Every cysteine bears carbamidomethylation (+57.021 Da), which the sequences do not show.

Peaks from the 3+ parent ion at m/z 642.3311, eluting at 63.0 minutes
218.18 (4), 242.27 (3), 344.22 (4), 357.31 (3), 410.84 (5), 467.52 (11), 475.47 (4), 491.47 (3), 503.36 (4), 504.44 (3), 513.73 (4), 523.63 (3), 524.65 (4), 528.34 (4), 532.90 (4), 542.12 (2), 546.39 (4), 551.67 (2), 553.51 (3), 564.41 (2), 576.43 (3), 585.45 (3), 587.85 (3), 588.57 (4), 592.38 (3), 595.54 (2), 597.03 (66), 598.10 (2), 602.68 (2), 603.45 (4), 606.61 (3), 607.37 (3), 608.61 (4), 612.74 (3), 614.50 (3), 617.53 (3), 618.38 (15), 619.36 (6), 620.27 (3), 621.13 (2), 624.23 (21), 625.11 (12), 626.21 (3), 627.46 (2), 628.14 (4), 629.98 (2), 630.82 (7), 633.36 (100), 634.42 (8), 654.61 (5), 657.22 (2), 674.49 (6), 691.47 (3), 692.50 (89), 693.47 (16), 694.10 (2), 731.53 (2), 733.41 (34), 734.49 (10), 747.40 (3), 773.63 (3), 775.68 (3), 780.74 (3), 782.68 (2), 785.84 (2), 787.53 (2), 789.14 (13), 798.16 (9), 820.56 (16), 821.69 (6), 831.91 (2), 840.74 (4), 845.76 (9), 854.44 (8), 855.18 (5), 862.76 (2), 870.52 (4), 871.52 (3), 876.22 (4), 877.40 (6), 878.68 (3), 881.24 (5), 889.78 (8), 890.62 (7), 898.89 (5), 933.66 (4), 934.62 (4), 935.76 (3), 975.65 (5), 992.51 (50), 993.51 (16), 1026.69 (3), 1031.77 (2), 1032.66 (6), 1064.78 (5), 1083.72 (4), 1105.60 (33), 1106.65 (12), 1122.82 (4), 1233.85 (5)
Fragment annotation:
- y2, 218.18
- y6, 692.50
- y7, 820.56
- y8, 933.66
- y8++, 467.52
- y11++, 597.03
- b4, 503.36
- b5, 618.38
- b6, 733.41
- b8, 877.40
- b9, 992.51
- b10, 1105.60
- b13++, 747.40
- b14++, 798.16
- b15++, 854.44
- y6-H2O, 674.49
- b14-H2O++, 789.14
- b15-H2O++, 845.76
- b5 isotope, 619.36
- y6 isotope, 693.47
- b6 isotope, 734.49
- y7 isotope, 821.69
- b9 isotope, 993.51
- b10 isotope, 1106.65
Best hit: RQAFDDSGDLKPYTIAK
How sure: 0.99
PTMs: none; Elemental formula: C85H133N23O28; Calculated monoisotopic mass: 1923.9690 Da; Precursor error: +1.3 ppm; Matched intensity: 53%; Backbone bonds with an ion: 10 of 16; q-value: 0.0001; Source protein: Uncharacterized protein (NWMN_2048, A0A0H3KI18); Stretches of unproven order: R1-F4, S7-G8, P12-Y13, A16-K17

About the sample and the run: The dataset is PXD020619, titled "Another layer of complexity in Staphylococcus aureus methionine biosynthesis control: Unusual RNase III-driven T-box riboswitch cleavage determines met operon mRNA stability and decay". The sample was sourced from Staphylococcus aureus subsp. aureus str. Newman. Digestion: trypsin. Dissociation method: CID. MS2 resolution: low (0.5 m/z tolerance).